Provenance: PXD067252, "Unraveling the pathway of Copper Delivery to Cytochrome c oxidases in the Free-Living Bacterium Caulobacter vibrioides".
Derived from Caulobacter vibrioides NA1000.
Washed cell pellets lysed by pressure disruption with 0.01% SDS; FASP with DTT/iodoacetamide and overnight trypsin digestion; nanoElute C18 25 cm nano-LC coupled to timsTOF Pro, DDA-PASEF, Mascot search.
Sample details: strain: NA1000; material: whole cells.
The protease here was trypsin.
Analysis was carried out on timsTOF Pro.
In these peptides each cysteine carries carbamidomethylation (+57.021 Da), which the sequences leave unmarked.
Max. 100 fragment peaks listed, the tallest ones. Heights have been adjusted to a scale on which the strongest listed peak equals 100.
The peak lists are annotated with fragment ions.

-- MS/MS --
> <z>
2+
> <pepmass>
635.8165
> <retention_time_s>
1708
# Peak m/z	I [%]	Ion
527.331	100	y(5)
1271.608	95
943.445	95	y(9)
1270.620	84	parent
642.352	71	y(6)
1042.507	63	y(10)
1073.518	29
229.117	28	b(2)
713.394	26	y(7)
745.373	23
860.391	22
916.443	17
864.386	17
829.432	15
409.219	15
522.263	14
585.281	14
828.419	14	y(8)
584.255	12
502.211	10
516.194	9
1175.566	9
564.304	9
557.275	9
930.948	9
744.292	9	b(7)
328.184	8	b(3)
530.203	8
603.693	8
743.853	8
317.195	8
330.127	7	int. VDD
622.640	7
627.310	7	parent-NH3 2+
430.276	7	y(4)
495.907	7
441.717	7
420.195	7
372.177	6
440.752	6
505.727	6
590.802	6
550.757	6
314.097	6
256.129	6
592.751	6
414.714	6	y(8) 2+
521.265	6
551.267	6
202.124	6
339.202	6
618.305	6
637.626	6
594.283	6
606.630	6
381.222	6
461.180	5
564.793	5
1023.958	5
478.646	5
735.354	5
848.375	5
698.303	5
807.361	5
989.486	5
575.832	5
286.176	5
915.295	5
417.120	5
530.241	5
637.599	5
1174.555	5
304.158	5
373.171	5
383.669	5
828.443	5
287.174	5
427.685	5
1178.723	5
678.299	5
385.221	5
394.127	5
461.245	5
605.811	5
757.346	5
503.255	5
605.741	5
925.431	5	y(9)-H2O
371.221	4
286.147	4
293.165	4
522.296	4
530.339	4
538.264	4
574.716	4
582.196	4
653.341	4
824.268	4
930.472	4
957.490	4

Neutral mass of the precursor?
(m/z − 1.00728) × 2 = 1269.618 Da.

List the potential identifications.
1. VEVDDADPAALR (99%)

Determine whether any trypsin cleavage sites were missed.
It has none.

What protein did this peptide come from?
NADPH--hemoprotein reductase (CCNA_03159, A0A0H3CBK6), residues 174 to 185.

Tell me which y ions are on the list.
y4, y5, y6, y7, y8, y9 and y10.